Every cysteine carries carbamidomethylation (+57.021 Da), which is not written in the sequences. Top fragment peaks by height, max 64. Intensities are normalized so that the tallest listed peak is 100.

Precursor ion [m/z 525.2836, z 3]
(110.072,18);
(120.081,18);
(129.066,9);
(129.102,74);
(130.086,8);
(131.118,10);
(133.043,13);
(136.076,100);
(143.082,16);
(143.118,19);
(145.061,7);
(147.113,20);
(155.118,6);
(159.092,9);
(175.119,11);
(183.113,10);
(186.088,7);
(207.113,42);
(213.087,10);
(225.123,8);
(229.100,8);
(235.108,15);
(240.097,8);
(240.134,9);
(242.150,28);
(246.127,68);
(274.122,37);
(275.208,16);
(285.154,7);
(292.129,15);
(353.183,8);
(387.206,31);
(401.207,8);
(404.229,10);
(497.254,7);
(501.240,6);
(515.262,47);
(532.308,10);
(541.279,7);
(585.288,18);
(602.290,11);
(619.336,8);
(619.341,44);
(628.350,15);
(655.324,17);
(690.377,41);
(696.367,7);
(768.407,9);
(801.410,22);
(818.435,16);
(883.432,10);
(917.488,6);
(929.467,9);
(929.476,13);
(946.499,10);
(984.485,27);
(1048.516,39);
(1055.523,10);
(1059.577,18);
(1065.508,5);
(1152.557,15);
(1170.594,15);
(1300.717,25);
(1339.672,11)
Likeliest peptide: CLLQIQQASGAEKK
Conf.: 99%
Modifications: only the fixed ones
Molecular formula: C66H116N20O22S
Calculated monoisotopic mass: 1572.8294 Da
Mass error: -0.3 ppm
Intensity explained: 51%
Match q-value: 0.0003
Protein: Mitochondrial carnitine/acylcarnitine carrier protein (NEMVEDRAFT_v1g242628, A7S3K4)
Order not fixed by the main ion series: C1-L2, G10-A11
Peak identities:
129.102,y1-H2O
246.127,a2
515.262,b4
619.341,y6
690.377,y7
274.122,b2
387.206,b3
242.150,int LQ
1300.717,y12
801.410,y8-NH3
147.113,y1
1059.577,y10
818.435,y8
275.208,y2
628.350,b5
1170.594,b11
133.043,a1
532.308,y5
946.499,y9
129.066,int GA
929.467,y9-NH3
130.086,y1-NH3
401.207,y8-NH3^2
145.061,int SG
497.254,b4-H2O

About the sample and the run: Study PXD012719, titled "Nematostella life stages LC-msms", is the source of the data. Origin (species): Nematostella vectensis. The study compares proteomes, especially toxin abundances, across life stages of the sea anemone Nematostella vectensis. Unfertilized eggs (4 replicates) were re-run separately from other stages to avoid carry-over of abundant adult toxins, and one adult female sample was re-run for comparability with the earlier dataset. Digestion: trypsin. The mass spectrometer used for acquisition was Q Exactive. Charge deconvolution was applied to those fragments whose charge was readable.